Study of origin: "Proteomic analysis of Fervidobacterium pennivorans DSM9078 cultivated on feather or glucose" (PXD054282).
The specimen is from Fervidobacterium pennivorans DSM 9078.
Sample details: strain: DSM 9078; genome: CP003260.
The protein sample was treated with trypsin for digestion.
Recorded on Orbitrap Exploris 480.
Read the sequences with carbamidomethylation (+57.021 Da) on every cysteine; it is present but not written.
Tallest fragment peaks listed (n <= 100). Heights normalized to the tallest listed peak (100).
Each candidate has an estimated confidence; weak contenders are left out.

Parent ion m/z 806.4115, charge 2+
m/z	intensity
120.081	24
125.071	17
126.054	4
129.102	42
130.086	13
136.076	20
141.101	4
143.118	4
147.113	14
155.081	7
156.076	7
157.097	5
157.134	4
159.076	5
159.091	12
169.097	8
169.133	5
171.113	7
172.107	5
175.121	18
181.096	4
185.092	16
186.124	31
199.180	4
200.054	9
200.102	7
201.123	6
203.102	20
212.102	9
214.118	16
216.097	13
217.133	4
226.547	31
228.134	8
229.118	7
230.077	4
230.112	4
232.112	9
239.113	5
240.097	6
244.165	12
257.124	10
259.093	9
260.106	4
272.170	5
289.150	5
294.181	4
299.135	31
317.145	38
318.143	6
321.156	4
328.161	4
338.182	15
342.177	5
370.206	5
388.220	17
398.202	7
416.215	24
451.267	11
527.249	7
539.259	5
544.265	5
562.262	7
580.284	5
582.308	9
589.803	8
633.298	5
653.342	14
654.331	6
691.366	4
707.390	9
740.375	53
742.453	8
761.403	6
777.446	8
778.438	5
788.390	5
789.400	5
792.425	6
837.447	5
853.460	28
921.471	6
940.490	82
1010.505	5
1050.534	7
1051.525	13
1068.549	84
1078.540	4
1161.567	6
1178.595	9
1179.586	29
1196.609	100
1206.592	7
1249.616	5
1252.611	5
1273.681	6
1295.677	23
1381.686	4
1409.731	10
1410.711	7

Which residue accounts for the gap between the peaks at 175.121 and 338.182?
With a residue mass of 163.063, tyrosine (Y) matches the gap of 163.061.

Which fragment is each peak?
175.12: y1, 338.18: y2, 451.27: y3, 582.31: y4, 653.34: y5, 740.38: y6, 853.46: y7, 940.49: y8, 1068.55: y9, 1196.61: y10, 1295.68: y11, 1409.73: y12, 203.10: b2, 317.15: b3, 416.22: b4, 1161.57: b11, 321.16: y2-NH3, 1050.53: y9-H2O, 1051.53: y9-NH3, 1178.60: y10-H2O, 1179.59: y10-NH3, 589.80: y10-H2O^2, 185.09: b2-H2O, 299.14: b3-H2O, 398.20: b4-H2O, 527.25: b5-NH3, 289.15: a3, 388.22: a4, 159.08: int(SA), 186.12: int(NV-CO), 201.12: int(SI), 214.12: int(NV), 216.10: int(TN), 228.13: int(VQ), 257.12: int(QQ), 342.18: int(NVQ), 136.08: imm Y

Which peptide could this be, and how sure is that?
TTNVQQSISAMIYR
Reliability: secure, 99%

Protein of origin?
DAK2 domain fusion protein YloV (Ferpe_0055, H9U9M4), residues 402 to 415.

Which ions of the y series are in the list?
y1, y2, y3, y4, y5, y6, y7, y8, y9, y10, y11 and y12.

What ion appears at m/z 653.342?
Peak at m/z 653.342, assigned y5: the last 5 residues (AMIYR), charge 1+.